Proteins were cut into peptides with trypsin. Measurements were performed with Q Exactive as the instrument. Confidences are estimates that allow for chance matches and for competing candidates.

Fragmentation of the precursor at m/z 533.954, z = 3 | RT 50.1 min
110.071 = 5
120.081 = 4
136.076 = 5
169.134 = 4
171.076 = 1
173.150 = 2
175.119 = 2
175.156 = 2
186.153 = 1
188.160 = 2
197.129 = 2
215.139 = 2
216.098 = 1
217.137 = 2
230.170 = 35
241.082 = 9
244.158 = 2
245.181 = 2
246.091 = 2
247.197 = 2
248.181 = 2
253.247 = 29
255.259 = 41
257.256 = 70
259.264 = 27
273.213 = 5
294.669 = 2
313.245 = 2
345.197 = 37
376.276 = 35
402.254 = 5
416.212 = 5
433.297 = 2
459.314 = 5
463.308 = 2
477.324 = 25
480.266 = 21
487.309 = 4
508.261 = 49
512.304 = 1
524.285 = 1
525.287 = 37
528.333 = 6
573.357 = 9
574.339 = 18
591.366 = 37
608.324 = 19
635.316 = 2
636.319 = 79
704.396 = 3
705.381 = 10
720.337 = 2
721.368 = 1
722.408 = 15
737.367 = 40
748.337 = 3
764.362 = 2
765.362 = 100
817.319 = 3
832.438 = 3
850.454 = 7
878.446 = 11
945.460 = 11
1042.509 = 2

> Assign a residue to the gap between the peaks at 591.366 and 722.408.
gap=131.042; residue=methionine (M); residue mass=131.040

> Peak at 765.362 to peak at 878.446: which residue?
The spacing of 113.084 matches leucine or isoleucine (L/I), whose residue mass is 113.084.

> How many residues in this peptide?
A total of 9 residues.

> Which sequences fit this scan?
[+229.1629]-DYQELMNTK[+229.1629]
Estimated probability: 0.99

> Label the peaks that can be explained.
imm. Y 136.076 | int(NT) 216.098 | tag ion 230.170 | int(MN) 246.091 | b1+ 345.197 | y1+ 376.276 | y2-H2O+ 459.314 | y2+ 477.324 | a2+ 480.266 | b2+ 508.261 | y3-H2O+ 573.357 | y3-NH3+ 574.339 | y3+ 591.366 | a3+ 608.324 | b3+ 636.319 | y4-H2O+ 704.396 | y4-NH3+ 705.381 | y4+ 722.408 | a4+ 737.367 | b4-NH3+ 748.337 | b4+ 765.362 | a5+ 850.454 | b5+ 878.446

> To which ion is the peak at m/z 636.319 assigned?
m/z 636.319 is identified as b3+, representing the first 3 residues (DYQ), charge 1+.